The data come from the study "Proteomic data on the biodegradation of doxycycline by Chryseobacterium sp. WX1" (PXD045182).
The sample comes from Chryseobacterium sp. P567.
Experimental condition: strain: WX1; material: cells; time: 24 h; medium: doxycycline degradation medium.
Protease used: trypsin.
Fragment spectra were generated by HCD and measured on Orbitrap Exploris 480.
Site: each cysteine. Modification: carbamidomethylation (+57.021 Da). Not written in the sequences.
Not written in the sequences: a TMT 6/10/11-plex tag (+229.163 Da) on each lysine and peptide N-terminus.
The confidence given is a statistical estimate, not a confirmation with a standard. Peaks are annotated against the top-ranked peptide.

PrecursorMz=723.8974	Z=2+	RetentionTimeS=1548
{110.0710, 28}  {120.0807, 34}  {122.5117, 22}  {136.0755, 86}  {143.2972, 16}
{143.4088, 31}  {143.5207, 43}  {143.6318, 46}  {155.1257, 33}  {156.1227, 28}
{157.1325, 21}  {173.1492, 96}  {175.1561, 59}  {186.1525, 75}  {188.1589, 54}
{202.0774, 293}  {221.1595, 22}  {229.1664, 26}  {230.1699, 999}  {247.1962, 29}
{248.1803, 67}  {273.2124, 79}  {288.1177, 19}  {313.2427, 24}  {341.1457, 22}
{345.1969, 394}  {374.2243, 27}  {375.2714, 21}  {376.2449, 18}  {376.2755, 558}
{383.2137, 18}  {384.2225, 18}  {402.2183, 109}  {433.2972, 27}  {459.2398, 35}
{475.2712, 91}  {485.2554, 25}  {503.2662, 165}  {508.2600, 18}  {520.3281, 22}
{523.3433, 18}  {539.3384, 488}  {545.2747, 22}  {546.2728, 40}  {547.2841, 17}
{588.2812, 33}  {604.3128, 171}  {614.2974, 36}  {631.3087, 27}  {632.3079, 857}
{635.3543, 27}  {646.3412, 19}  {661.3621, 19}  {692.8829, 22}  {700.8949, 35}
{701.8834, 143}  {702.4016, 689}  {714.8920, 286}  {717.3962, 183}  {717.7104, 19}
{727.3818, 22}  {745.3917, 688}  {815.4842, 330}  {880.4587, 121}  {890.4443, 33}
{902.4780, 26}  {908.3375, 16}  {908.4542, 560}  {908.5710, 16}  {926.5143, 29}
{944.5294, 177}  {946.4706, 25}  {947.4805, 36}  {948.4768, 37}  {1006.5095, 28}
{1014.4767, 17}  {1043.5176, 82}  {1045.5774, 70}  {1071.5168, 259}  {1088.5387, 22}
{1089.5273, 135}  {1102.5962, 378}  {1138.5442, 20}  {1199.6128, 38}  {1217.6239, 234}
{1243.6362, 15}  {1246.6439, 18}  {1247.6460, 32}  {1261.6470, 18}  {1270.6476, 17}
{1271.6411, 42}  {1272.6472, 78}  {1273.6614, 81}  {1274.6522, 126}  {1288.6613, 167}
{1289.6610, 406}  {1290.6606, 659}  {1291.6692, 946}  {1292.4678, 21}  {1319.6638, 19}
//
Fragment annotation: 376.2755: y(1)+ | 539.3384: y(2)+ | 702.4016: y(3)+ | 815.4842: y(4)+ | 944.5294: y(5)+ | 1045.5774: y(6)+ | 1102.5962: y(7)+ | 345.1969: b(1)+ | 402.2183: b(2)+ | 503.2662: b(3)+ | 632.3079: b(4)+ | 745.3917: b(5)+ | 908.4542: b(6)+ | 1071.5168: b(7)+ | 926.5143: y(5)-H2O+ | 485.2554: b(3)-H2O+ | 614.2974: b(4)-H2O+ | 727.3818: b(5)-H2O+ | 890.4443: b(6)-H2O+ | 374.2243: a(2)+ | 475.2712: a(3)+ | 604.3128: a(4)+ | 717.3962: a(5)+ | 880.4587: a(6)+ | 1043.5176: a(7)+ | 714.8920: p-H2O++ | 288.1177: internal GTE | 136.0755: Y immonium | 230.1699: tag ion
Putative peptide: DGTEIYYK
Probability correct: 99%
Mods: only the fixed ones
Elemental formula: C61[13C]8H105N11[15N]2O20
Share of listed intensity explained: 61%
Backbone bonds with an ion: 7 of 7
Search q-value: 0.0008
Order taken from the database: none